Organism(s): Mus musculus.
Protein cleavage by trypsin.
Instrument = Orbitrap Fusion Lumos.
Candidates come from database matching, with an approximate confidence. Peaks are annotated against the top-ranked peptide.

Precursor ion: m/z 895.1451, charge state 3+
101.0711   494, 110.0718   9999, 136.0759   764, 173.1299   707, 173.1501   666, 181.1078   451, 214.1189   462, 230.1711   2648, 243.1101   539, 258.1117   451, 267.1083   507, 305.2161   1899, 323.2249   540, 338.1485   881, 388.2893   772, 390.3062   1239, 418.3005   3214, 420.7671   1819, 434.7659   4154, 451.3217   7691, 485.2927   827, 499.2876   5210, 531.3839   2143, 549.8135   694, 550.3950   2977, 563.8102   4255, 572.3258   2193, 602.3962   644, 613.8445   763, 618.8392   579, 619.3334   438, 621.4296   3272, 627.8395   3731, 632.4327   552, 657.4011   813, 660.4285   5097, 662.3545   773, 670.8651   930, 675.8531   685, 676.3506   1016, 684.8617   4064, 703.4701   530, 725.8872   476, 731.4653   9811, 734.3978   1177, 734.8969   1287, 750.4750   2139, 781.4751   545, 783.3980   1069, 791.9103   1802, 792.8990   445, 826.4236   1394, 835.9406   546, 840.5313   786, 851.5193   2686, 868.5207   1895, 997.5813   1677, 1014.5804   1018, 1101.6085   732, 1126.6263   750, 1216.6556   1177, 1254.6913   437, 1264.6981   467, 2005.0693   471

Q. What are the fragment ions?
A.
Q immonium 101.07
H immonium 110.07
Y immonium 136.08
internal-NV 214.12
internal-QN 243.11
internal-EQ 258.11
internal-HE 267.11
whole tag 305.22
internal-EAH 338.15
a(1) 390.31
b(1) 418.30
b(5)++ 434.77
y(1) 451.32
b(6)++ 499.29
b(2) 531.38
y(2) 550.40
b(7)++ 563.81
b(8)-H2O++ 618.84
y(3) 621.43
b(8)++ 627.84
a(3) 632.43
b(3) 660.43
b(9)-H2O++ 675.85
b(9)-NH3++ 676.35
b(9)++ 684.86
a(4) 703.47
b(10)-NH3++ 725.89
b(4) 731.47
b(10)++ 734.40
b(10)++ isotope 734.90
y(4) 750.48
b(11)-NH3++ 783.40
b(11)++ 791.91
b(12)-H2O++ 826.42
a(5) 840.53
y(5) 851.52
b(5) 868.52
y(6) 1014.58
y(7) 1101.61
y(8) 1216.66

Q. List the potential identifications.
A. [TMTpro]-LLEAHEEQNVDSYTEAVK[TMTpro]
Estimated confidence: near certain

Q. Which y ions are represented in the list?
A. y1, y2, y3, y4, y5, y6, y7 and y8.

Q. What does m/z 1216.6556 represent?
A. m/z 1216.6556 is due to y(8), that is, the last 8 residues (DSYTEAVK), charge 1+.

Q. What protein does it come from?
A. Alpha-soluble NSF attachment protein (Napa, Q9DB05), residues 247 to 264.

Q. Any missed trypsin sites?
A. No.